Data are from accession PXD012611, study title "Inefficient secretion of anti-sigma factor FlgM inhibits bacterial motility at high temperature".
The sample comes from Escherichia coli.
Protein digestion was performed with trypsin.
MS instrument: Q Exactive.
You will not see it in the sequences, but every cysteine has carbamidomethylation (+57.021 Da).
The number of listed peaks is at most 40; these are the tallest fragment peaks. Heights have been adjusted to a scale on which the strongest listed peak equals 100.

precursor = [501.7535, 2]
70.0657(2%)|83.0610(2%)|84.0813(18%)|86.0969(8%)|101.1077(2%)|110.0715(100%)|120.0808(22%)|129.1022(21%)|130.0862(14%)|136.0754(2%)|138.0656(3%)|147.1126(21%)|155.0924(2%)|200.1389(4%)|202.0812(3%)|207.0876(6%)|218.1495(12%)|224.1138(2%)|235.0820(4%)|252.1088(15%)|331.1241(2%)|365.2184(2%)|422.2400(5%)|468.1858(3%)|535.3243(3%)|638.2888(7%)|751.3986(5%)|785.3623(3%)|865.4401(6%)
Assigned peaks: imm. H 110.0715; imm. F 120.0808; y1 147.1126; y1-H2O 129.1022; imm. K-NH3 84.0813; b2 252.1088; y1-NH3 130.0862; y2 218.1495; imm. L/I 86.0969; b6 638.2888; y8 865.4401; y7 751.3986; y4 422.2400; b2-NH3 235.0820; y2-H2O 200.1389; b4 468.1858; internal NS 202.0812; y5 535.3243; b7 785.3623; y3 365.2184; internal NSE 331.1241; a2 224.1138; imm. K 101.1077
Leading candidate: HNSEIGFAK [0.99]
Theoretical neutral mass: 1001.4930 Da | Mass error: -0.6 ppm | Matched intensity: 94% | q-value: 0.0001 | From protein: Mannose-6-phosphate isomerase (manA, P00946) | Residues: 103-111 | Precursor neutral mass: 1001.492 Da | Order not fixed by the main ion series: S3-E4